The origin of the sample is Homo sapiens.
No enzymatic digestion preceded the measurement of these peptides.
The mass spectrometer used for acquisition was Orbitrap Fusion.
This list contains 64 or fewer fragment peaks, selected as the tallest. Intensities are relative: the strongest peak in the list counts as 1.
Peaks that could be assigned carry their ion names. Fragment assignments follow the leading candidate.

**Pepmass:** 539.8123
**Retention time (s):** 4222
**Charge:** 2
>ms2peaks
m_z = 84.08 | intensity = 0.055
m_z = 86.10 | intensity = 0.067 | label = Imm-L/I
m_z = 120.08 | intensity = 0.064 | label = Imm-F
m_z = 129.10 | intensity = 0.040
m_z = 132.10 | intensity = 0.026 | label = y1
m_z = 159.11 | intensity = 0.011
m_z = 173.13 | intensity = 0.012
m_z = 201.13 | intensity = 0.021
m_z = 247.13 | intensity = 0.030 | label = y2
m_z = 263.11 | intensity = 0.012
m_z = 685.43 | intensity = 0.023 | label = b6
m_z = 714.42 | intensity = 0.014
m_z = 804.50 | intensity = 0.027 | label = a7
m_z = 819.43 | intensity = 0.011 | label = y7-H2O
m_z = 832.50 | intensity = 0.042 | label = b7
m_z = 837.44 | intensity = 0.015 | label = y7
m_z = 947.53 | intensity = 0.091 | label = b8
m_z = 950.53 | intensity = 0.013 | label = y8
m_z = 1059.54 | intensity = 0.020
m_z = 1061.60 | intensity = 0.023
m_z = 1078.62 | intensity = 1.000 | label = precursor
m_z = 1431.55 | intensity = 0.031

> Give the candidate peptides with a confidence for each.
KLKDSLFDL, 99%

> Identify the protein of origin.
PHD finger protein 23 (PHF23, Q9BUL5), residues 132 to 140.

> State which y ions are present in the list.
y1, y2, y7 and y8.